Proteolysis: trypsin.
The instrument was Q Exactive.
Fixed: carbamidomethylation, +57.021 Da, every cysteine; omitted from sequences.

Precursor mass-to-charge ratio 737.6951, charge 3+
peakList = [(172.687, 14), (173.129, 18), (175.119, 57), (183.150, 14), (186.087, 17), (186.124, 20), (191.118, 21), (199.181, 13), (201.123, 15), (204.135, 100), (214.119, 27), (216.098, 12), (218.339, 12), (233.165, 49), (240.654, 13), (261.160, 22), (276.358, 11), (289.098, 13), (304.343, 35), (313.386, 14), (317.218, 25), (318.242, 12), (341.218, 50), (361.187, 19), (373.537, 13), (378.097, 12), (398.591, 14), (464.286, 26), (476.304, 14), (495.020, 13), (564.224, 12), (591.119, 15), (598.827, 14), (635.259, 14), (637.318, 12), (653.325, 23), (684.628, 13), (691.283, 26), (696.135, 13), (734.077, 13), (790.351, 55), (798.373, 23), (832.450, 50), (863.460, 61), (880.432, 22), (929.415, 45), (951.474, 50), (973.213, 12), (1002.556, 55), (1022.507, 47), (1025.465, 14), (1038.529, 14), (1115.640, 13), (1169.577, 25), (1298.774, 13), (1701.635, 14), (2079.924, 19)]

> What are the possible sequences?
  IQGQNQEMLFAACQQFLGK [99%]

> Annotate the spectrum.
{"y2-H2O": 186.124, "y2": 204.135, "y3": 317.218, "y4": 464.286, "internal CQQF": 564.224, "b7": 798.373, "y7": 880.432, "b8": 929.415, "y8": 951.474, "y9": 1022.507, "b9-NH3": 1025.465, "y10": 1169.577}

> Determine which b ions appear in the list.
b7 and b8.